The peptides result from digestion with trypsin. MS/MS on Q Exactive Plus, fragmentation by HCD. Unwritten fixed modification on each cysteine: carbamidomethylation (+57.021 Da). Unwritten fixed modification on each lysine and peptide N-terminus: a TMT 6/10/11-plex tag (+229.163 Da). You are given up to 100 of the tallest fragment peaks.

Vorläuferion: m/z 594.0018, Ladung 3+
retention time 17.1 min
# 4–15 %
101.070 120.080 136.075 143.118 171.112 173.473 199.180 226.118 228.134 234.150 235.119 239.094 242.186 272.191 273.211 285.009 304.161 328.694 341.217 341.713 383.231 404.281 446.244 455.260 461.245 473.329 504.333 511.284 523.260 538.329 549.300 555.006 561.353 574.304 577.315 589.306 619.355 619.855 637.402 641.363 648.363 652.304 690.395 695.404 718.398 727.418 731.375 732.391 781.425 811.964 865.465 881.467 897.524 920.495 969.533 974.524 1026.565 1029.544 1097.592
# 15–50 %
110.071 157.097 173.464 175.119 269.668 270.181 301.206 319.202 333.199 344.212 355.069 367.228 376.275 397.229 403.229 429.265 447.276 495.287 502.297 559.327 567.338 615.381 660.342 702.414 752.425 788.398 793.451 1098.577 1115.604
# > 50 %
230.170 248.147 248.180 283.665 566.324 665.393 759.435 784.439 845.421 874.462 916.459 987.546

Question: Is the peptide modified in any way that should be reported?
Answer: None.

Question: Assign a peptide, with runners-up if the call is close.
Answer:
1) HQAVQLDGSLVVER, 0.99

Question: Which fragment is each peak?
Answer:
- 101.07: Q immonium
- 110.07: H immonium
- 143.12: internal-AV-CO
- 171.11: internal-AV
- 175.12: y1
- 228.13: internal-VQ
- 230.17: cleaved tag
- 248.15: b2 2+
- 283.67: b3 2+
- 304.16: y2
- 333.20: b4 2+
- 341.22: internal-VQL
- 367.23: b1
- 397.23: b5 2+
- 403.23: y3
- 495.29: b2
- 502.30: y4
- 511.28: b7 2+
- 538.33: a3
- 549.30: b3-NH3
- 566.32: b3
- 574.30: b9-H2O 2+
- 615.38: y5
- 648.36: b4-NH3
- 665.39: b4
- 702.41: y6
- 759.44: y7
- 793.45: b5
- 874.46: y8
- 969.53: y9-H2O
- 987.55: y9
- 1097.59: y10-H2O
- 1098.58: y10-NH3
- 1115.60: y10